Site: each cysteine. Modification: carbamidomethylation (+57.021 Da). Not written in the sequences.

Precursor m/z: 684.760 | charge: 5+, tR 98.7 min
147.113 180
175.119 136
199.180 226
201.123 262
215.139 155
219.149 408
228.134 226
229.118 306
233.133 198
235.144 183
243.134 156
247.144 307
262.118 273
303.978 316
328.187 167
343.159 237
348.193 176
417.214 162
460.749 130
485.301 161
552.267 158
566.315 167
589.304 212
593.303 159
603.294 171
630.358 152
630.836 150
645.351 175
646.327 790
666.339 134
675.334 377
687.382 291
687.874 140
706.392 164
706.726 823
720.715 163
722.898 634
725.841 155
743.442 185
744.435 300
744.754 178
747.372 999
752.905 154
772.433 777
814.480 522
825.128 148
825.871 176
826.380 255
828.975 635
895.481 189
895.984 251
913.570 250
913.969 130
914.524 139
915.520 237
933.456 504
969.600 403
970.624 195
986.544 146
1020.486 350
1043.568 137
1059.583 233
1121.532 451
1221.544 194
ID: M[Oxidation]LEGPHYYTILDSGGIIVAIEHSSHPINVIK
Assignment confidence: probable
Other contenders: nothing close
Formula: C155H243N39O46S
Explained intensity: 23%
Bonds covered: 10 of 30
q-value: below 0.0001
From protein: Sortilin (SORT1, A0A3Q1MFM8)
Order not shown by the fragments: M1-I10, D12-G15, H22-I30
Matched peaks:
147.113 180 y1
175.119 136 ?
199.180 226 ?
201.123 262 ?
215.139 155 ?
219.149 408 ?
228.134 226 internal-GGI
229.118 306 ?
233.133 198 a2
235.144 183 ?
243.134 156 ?
247.144 307 ?
262.118 273 ?
303.978 316 ?
328.187 167 ?
343.159 237 ?
348.193 176 ?
417.214 162 ?
460.749 130 ?
485.301 161 ?
552.267 158 ?
566.315 167 y10^2+
589.304 212 ?
593.303 159 ?
603.294 171 ?
630.358 152 ?
630.836 150 y11^2+
645.351 175 ?
646.327 790 ?
666.339 134 ?
675.334 377 ?
687.382 291 y12^2+
687.874 140 ?
706.392 164 ?
706.726 823 ?
720.715 163 ?
722.898 634 y13^2+
725.841 155 ?
743.442 185 ?
744.435 300 ?
744.754 178 ?
747.372 999 ?
752.905 154 ?
772.433 777 y14^2+
814.480 522 ?
825.128 148 ?
825.871 176 b15^2+
826.380 255 b15^2+ isotope
828.975 635 y15^2+
895.481 189 ?
895.984 251 ?
913.570 250 ?
913.969 130 ?
914.524 139 ?
915.520 237 ?
933.456 504 ?
969.600 403 ?
970.624 195 ?
986.544 146 ?
1020.486 350 ?
1043.568 137 y20^2+
1059.583 233 ?
1121.532 451 ?
1221.544 194 b10

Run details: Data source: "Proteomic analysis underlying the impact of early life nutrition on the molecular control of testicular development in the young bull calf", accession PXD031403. The biological material was derived from Bos taurus. Sample conditions: material: testes parenchyma. Proteins were digested with trypsin. MS/MS on Q Exactive, fragmentation by HCD.